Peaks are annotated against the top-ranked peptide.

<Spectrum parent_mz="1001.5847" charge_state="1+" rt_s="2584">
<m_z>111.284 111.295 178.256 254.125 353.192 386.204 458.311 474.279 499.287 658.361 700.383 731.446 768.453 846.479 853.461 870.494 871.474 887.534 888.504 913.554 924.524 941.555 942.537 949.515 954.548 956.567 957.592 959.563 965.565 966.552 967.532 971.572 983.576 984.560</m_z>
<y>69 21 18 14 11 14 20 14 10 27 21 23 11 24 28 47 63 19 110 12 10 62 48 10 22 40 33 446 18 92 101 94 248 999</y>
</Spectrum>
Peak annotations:
y4: 458.311
y7 +VSS: 731.446
y8 +R: 887.534
b6: 700.383
b8 +LG: 870.494
b8-NH3: 853.461
precursor-H2O: 983.576
precursor-NH3: 984.560
Likeliest peptide: NRVSSRLGL
Certainty: 0.99
Mods: none
Molecular formula: C41H76N16O13
Calculated monoisotopic mass: 1000.5778 Da
Bond coverage: 5 of 8
Precursor neutral mass: 1000.577 Da
Order not fixed by the main ion series: V3-S5, L7-G8

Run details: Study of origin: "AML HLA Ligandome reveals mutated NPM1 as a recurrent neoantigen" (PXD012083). Organism: Homo sapiens. Sample conditions: clinical group: acute myeloid leukemia; extract: HLA-bound peptides (immunoprecipitation). There was no protease digestion in this experiment. Fragmentation: HCD.